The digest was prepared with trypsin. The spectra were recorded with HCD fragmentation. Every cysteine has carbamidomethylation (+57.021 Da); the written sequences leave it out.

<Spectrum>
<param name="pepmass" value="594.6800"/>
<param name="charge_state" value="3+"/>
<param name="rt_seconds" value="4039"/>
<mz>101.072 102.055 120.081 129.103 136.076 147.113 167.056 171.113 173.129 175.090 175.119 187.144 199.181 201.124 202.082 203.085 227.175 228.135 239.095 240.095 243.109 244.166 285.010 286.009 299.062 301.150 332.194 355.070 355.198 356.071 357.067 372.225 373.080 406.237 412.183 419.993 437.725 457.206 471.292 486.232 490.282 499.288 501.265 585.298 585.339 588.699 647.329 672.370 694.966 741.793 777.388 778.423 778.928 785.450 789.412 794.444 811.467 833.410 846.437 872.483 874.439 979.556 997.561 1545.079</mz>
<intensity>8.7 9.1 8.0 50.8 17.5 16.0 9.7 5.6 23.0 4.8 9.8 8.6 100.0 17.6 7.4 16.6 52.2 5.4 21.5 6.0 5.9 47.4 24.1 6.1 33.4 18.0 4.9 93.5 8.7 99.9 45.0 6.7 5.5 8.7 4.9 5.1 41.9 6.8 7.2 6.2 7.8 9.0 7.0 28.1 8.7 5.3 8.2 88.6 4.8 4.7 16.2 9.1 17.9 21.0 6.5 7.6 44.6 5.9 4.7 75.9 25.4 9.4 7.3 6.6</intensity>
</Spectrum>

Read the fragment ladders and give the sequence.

The precursor has m/z 594.6800 and charge 3+, which gives a neutral mass of 1781.018 Da.

The y-ion series, read from the C-terminus, with a start of 19.018 (water plus a proton):
y1 147.113: +128.095 = K
y2 244.166: +97.053 = P
y3 372.225: +128.059 = Q
y4 471.292: +99.067 = V
y5 585.339: +114.047 = N
y6 672.370: +87.031 = S
y7 785.450: +113.080 = L/I
y8 872.483: +87.033 = S
What remains between the final y ion and the whole peptide (MH+)? 909.54 = residues not identified by this step

Here is the b series, read from the N-terminus and starting from a proton (1.007):
b2 227.175: +226.168 = possibly L/I + L/I
b 811.467: +584.292 = residues not identified by this step
b 997.561: +186.094 = a gap, perhaps W, or S + V

Joining the ladders at b 811.467 and y 872.483: 99.08 = V

That gives <gap 226.168><gap 584.292>VSLSNVQPK; these steps do not settle the rest. Mass does not tell L from I, so L stands for either.

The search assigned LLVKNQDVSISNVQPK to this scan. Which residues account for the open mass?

LL accounts for the 226.168 gap (calc. 226.168).
VKNQD accounts for the 584.292 gap (calc. 584.292).
Total: 1781.005 Da calculated, 1781.018 Da from the precursor.

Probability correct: 90%
What each peak is:
* 101.07 = imm. Q
* 129.10 = y1-H2O
* 147.11 = y1
* 173.13 = SI-CO internal
* 199.18 = a2
* 201.12 = SI internal
* 202.08 = SN internal
* 227.18 = b2
* 228.14 = VQ internal
* 243.11 = NQ internal
* 244.17 = y2
* 301.15 = SNV internal
* 355.20 = y3-NH3
* 372.23 = y3
* 406.24 = b7++
* 457.21 = NQDV internal
* 471.29 = y4
* 486.23 = KNQD internal
* 490.28 = b9-H2O++
* 499.29 = b9++
* 585.34 = y5
* 672.37 = y6
* 778.42 = y14++
* 785.45 = y7
* 794.44 = b7-NH3
* 811.47 = b7
* 872.48 = y8
* 979.56 = b9-H2O
* 997.56 = b9